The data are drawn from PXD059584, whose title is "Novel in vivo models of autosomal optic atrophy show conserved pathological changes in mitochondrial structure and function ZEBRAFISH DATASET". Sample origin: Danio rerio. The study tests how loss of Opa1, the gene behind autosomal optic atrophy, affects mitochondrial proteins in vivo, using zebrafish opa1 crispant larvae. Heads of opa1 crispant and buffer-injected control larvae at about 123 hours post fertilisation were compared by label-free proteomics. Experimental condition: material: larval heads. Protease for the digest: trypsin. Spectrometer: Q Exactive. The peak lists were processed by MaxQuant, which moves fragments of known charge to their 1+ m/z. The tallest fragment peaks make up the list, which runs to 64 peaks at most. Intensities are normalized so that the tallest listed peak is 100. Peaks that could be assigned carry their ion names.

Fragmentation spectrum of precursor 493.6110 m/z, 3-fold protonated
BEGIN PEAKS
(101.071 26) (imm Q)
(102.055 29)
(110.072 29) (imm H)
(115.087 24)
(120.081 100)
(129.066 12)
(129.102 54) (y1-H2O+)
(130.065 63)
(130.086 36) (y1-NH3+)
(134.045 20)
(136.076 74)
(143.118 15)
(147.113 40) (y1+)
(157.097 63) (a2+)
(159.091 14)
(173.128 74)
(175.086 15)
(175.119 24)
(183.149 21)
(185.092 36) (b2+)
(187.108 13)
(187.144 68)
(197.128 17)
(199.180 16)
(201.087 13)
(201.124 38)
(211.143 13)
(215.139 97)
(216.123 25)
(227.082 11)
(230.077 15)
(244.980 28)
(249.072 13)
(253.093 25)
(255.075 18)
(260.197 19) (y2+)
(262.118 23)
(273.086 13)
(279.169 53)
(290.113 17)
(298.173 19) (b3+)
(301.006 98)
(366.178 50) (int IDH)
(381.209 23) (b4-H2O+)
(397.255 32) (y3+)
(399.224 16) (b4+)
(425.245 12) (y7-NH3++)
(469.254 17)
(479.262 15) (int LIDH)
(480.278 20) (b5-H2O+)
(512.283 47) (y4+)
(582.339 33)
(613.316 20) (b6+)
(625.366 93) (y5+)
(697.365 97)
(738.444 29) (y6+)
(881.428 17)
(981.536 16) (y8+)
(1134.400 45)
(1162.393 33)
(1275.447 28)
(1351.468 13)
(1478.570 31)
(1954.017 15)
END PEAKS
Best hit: SPLTVDQLIDHIK, 0.99
PTMs: none | Chemical formula: C66H111N17O21 | Precursor error: -1.9 ppm | Matched intensity: 33% | Cleavages seen: 11 of 12 | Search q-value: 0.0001 | Protein match: Nucleolar protein 11-like (nol11, Q4V9P9) | Location: 396-408 | Taxon: Danio rerio | Order not shown by the fragments: S1-P2